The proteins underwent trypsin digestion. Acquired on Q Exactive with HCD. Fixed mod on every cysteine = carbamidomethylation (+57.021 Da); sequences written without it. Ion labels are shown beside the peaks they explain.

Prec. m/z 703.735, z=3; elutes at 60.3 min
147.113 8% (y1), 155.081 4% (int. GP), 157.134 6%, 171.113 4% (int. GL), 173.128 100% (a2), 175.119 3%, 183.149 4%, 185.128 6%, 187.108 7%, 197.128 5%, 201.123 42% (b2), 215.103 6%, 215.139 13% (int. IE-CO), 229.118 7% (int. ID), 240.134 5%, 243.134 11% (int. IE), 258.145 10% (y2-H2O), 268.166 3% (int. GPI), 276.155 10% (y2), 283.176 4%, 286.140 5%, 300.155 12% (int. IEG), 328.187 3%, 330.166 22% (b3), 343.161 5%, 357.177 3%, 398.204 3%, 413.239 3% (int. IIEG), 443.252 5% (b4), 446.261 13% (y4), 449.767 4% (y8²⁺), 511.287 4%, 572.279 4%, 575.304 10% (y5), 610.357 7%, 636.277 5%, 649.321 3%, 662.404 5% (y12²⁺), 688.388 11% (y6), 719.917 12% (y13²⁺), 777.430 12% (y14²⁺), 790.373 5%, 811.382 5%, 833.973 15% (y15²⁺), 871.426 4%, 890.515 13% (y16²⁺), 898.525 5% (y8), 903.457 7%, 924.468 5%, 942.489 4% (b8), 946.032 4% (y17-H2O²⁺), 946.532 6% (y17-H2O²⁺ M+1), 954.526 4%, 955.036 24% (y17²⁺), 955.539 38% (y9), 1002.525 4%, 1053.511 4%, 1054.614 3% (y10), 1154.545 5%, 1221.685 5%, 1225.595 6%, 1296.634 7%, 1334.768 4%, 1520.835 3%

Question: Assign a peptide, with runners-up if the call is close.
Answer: SIELIDDRIVGPIIEGLEK
Probability: 99%